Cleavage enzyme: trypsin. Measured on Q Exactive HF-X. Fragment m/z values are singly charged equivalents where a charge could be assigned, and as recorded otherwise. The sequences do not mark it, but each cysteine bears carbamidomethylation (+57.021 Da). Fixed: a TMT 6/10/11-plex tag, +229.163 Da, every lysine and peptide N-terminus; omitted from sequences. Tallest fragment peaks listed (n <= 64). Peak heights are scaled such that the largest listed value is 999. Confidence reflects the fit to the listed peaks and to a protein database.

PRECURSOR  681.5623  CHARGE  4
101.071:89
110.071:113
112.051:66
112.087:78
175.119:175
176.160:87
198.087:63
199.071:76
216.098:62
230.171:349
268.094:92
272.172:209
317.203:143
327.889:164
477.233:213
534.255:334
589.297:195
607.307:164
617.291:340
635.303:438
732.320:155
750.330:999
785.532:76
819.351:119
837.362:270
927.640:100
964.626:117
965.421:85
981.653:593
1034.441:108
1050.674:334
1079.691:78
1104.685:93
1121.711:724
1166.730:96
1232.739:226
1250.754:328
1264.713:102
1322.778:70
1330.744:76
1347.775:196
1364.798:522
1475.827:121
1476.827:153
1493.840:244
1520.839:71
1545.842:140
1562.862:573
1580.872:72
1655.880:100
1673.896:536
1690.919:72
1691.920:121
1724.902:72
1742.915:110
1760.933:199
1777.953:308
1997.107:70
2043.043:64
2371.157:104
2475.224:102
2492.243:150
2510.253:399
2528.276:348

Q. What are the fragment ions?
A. Q immonium = 101.071; R-NH3 immonium = 112.087; y1 = 175.119; internal SQ-H2O = 198.087; internal SQ = 216.098; intact tag = 230.171; y2 = 272.172; b1 = 317.203; y6(3+) = 327.889; b2 = 477.233; b3 = 534.255; a4 = 607.307; b4-H2O = 617.291; b4 = 635.303; b5-H2O = 732.320; b5 = 750.330; y4 = 785.532; b6-H2O = 819.351; b6 = 837.362; y6-NH3 = 964.626; b7 = 965.421; y6 = 981.653; b8-H3PO4 = 1034.441; y7-H3PO4 = 1050.674; y8-H3PO4 = 1121.711; y9-H3PO4 = 1250.754; y10-H3PO4 = 1364.798; y11-H3PO4 = 1493.840

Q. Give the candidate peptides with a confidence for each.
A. SCGTDSQS[+79.9663]ENEAS[+79.9663]PVKRPR [98%]

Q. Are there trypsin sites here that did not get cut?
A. The sequence shows 1: after K16.